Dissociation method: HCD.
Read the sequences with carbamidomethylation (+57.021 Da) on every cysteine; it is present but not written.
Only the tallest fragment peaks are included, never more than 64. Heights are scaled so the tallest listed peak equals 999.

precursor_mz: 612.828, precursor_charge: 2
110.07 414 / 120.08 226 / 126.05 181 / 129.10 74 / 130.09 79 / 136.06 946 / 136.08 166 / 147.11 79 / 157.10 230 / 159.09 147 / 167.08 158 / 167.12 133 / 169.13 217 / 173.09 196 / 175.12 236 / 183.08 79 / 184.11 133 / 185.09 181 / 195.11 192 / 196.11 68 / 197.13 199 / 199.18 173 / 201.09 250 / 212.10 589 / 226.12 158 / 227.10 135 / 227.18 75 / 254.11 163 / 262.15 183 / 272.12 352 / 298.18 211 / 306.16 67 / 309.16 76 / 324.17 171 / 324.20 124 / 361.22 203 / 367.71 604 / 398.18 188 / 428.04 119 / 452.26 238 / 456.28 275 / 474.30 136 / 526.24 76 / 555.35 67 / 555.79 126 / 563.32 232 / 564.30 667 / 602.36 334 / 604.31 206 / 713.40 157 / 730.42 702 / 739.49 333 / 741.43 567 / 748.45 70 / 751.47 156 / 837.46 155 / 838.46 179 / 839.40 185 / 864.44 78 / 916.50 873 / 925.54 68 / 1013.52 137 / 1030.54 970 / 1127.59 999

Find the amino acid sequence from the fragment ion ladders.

The neutral mass of the precursor (m/z 612.828, 2+) is 1223.641 Da.

The y-ion series, read from the C-terminus, with a start of 19.018 (water plus a proton):
y1 175.12: +156.10 = R
y2 262.15: +87.03 = S
y3 361.22: +99.07 = V
y4 474.30: +113.08 = L/I
y5 602.36: +128.06 = Q
y6 730.42: +128.06 = Q
y7 916.50: +186.08 = W
y8 1030.54: +114.04 = N
y9 1127.59: +97.05 = P
The last y ion falls 97.06 short of MH+, which corresponds to P

b ions in order from the N-terminus, measured from a proton (1.007):
b2 195.11: +194.10 = perhaps P + P
b3 309.16: +114.05 = N
b? 864.44: +555.28 = a gap (residues unknown)
Spacing between the final b ion and MH+ minus water: 342.20 = tentatively R + W, order unknown

The spectrum is assigned to PPNWQQLVSR, calculated mass 1223.641 Da. The steps do not tell L from I, so the letters chosen there are not shown by the ladders.

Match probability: 99%
Marked peaks: y1 175.12 | y2 262.15 | y3 361.22 | y4 474.30 | y5 602.36 | y6 730.42 | y7 916.50 | y8 1030.54 | y9 1127.59 | y9++ 564.30 | b2 195.11 | b3 309.16 | b7 864.44 | y6-NH3 713.40 | y8-NH3 1013.52 | y9-NH3++ 555.79 | a2 167.12 | p-NH3++ 604.31 | PN-CO internal 184.11 | PN internal 212.10 | PNW internal 398.18 | PNWQ internal 526.24 | imm. W 159.09